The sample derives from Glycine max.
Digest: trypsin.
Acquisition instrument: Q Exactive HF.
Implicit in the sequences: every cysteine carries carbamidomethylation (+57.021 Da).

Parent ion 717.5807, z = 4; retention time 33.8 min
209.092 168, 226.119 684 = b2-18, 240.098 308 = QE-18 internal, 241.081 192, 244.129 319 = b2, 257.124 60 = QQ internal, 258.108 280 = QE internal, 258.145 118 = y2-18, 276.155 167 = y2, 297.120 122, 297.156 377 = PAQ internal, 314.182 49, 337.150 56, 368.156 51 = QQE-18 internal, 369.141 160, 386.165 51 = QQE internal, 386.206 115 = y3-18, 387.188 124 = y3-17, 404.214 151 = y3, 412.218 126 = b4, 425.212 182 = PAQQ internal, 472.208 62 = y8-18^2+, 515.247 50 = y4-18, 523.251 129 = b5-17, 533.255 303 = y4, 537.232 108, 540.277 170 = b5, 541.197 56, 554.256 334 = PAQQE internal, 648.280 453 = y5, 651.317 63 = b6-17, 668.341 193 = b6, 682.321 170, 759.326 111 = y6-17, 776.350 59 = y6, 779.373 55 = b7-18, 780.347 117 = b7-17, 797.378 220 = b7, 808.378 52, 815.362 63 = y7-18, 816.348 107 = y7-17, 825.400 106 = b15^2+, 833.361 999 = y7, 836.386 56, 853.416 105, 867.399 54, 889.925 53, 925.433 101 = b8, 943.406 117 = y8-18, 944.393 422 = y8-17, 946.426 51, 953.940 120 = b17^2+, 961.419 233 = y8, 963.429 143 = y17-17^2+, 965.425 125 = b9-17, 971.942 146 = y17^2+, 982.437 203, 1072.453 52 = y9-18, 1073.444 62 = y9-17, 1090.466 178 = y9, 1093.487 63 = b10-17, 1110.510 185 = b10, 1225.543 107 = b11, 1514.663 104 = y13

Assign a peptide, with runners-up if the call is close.
DKPAQQEQGQDKPAQQEQGQDEQEK (prob. 99%)